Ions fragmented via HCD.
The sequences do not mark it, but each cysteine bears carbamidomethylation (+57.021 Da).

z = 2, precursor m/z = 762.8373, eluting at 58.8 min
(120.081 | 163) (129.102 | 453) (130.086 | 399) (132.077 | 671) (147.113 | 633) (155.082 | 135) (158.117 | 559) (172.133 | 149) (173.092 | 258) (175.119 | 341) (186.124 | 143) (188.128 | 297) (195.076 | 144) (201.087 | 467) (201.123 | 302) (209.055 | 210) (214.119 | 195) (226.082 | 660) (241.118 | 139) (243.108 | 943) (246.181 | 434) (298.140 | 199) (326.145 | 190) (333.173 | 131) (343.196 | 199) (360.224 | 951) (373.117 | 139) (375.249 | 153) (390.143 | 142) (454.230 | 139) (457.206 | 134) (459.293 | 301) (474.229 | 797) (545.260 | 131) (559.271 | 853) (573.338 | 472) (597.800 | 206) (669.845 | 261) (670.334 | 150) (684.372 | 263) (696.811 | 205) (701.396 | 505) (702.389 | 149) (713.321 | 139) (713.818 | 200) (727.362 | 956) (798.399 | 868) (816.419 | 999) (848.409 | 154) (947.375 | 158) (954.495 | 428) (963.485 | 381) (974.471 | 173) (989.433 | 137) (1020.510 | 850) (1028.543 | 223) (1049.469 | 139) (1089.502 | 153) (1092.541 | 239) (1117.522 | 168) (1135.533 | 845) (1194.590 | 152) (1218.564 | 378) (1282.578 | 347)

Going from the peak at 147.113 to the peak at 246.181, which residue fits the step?
The gap equals 99.068 and corresponds to valine (V), which has a residue mass of 99.068.

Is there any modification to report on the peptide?
Yes, modified as follows: oxidation on M3.

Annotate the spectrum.
- y(7), 816.419
- y(3), 360.224
- b(2), 243.108
- y(10)-18^2, 559.271
- y(9), 1020.510
- y(10), 1135.533
- b(2)-17, 226.082
- y(1), 147.113
- y(6), 701.396
- y(5), 573.338
- y(1)-18, 129.102
- y(2), 246.181
- y(1)-17, 130.086
- y(8), 963.485
- y(11), 1282.578
- y(4), 459.293
- y(6)-17, 684.372
- y(12)-18^2, 696.811
- y(3)-17, 343.196
- internal NV, 214.119
- b(3)-64, 326.145
- y(10)-18, 1117.522
- imm. F, 120.081
- internal NV-28, 186.124
- b(3), 390.143
- b(3)-17, 373.117
- internal DQNV, 457.206

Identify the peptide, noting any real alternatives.
NQM[Oxidation]DGFDQNVNVK
Assignment confidence: very strong

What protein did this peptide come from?
26S proteasome regulatory subunit 6B (PSMC4, P43686), residues 294 to 306.

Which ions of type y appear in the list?
y1, y2, y3, y4, y5, y6, y7, y8, y9, y10 and y11.

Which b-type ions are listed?
b2 and b3.

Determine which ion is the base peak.
Ion: y(7). m/z: 816.419. Corresponds to the last 7 residues (DQNVNVK), charge 1+.